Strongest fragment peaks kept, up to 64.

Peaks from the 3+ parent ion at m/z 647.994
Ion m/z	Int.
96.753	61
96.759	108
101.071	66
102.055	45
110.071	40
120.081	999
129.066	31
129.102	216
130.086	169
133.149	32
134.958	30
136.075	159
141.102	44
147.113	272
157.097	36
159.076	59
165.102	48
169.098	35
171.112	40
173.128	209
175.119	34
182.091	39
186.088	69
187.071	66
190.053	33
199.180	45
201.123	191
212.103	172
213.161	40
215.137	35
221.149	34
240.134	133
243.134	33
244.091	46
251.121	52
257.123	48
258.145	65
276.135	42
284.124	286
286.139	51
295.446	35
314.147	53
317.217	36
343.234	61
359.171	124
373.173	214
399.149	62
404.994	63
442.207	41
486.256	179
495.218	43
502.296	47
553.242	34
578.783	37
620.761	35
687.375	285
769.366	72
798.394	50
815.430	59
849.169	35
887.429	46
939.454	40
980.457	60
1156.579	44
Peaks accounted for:
147.113 → y1
317.217 → y3
502.296 → y5
687.375 → y7
815.430 → y8
201.123 → b2
258.145 → b3
486.256 → b5
769.366 → b8
980.457 → b10
129.102 → y1-H2O
130.086 → y1-NH3
1156.579 → y11-NH3
578.783 → y11-NH3++
240.134 → b3-H2O
173.128 → a2
141.102 → int. PA-CO
159.076 → int. AD-CO
169.098 → int. PA
171.112 → int. GL
186.088 → int. QG
187.071 → int. AD
212.103 → int. PN
257.123 → int. GQA
276.135 → int. FQ
284.124 → int. DPA
286.139 → int. GLD
314.147 → int. QGQ
359.171 → int. PNF
373.173 → int. SGLD
399.149 → int. DPAD
495.218 → int. PADPN
101.071 → imm Q
120.081 → imm F
Best hit: ISGLDPADPNFQGQANAVK
Est. probability: 0.99
Theoretical neutral mass: 1940.9592 Da
Share of listed intensity explained: 76%
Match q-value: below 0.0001
Measured neutral mass: 1940.960 Da

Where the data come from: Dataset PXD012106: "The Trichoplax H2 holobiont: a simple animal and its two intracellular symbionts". Material from Trichoplax sp. H2 was analysed. Conditions of this sample: material: whole animals. Proteins were cut into peptides with trypsin. The peptide ions were fragmented by HCD; the mass spectrometer was Q Exactive.